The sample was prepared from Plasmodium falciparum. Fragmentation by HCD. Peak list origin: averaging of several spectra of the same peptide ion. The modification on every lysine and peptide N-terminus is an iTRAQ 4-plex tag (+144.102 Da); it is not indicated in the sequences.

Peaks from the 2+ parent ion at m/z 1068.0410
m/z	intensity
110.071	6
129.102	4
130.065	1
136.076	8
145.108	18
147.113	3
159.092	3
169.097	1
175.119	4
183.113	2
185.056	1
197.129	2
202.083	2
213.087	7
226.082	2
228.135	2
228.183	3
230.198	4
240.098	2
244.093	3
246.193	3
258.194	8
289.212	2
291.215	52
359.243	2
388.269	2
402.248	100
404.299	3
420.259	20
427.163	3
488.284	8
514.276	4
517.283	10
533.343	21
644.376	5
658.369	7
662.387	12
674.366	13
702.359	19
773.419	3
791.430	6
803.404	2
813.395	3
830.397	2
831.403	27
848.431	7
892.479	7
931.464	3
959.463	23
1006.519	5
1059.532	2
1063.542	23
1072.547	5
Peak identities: cleaved tag = 145.11; Imm-W = 159.09; a1 = 230.20; b1 = 258.19; y1 = 291.22; a2 = 359.24; y2-H2O = 402.25; y2 = 420.26; a3 = 488.28; y3 = 533.34; y4-H2O = 644.38; y4 = 662.39; a4 = 674.37; b4 = 702.36; y5-H2O = 773.42; y5 = 791.43; a5 = 803.40; b5-H2O = 813.40; b5 = 831.40; y6 = 892.48; a6 = 931.46; b6 = 959.46; y7 = 1006.52; precursor-NH3++ = 1059.53; y8 = 1063.54; b7 = 1072.55
Likeliest peptide: IEEWEQIGNTEELEK [very high, 99%]
Modified residues: only the fixed ones
Formula: C88[13C]6H147N21[15N]2O33
Residues whose order the peaks leave open: E2-W4